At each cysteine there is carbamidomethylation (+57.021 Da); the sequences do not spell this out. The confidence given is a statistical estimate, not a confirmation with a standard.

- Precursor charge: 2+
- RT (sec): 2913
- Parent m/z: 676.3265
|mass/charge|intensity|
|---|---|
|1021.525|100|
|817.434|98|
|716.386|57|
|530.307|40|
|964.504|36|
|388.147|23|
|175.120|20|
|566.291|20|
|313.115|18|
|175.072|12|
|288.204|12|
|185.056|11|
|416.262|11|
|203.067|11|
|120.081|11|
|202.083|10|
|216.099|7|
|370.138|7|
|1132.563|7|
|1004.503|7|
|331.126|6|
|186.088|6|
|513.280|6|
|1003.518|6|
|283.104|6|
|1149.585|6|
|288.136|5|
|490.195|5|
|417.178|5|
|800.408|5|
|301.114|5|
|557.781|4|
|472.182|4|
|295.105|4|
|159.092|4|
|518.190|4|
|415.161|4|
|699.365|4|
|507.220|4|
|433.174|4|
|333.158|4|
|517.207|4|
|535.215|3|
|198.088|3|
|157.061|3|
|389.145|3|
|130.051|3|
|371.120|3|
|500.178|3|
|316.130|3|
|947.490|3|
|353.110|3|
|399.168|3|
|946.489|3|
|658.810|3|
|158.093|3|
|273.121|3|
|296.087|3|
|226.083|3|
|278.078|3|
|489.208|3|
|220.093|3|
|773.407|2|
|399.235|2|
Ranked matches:
#1 N[Deamidated]SQGFTWNQLR: 99%
Formula: C59H86N18O19 | Calculated monoisotopic mass: 1350.6317 Da | Explained intensity: 87% | Bond coverage: 9 of 10 | Order not fixed by the main ion series: N1-S2
Peak assignments: [(175.120, "y1+"), (288.204, "y2+"), (416.262, "y3+"), (530.307, "y4+"), (716.386, "y5+"), (817.434, "y6+"), (964.504, "y7+"), (1021.525, "y8+"), (1149.585, "y9+"), (203.067, "b2+"), (331.126, "b3+"), (388.147, "b4+"), (535.215, "b5+"), (158.093, "y1-NH3+"), (399.235, "y3-NH3+"), (513.280, "y4-NH3+"), (699.365, "y5-NH3+"), (800.408, "y6-NH3+"), (946.489, "y7-H2O+"), (1003.518, "y8-H2O+"), (1004.503, "y8-NH3+"), (1132.563, "y9-NH3+"), (566.291, "y9-H2O++"), (185.056, "b2-H2O+"), (313.115, "b3-H2O+"), (370.138, "b4-H2O+"), (371.120, "b4-NH3+"), (517.207, "b5-H2O+"), (518.190, "b5-NH3+"), (175.072, "a2+"), (507.220, "a5+"), (186.088, "internal QG"), (198.088, "internal SQ-H2O"), (216.099, "internal SQ"), (273.121, "internal SQG"), (288.136, "internal TW"), (333.158, "internal QGF"), (120.081, "imm F"), (159.092, "imm W"), (947.490, "y7-H2O+ isotope")]

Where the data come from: The sample material stems from Homo sapiens. Digestion enzyme: trypsin. Acquired with HCD fragmentation.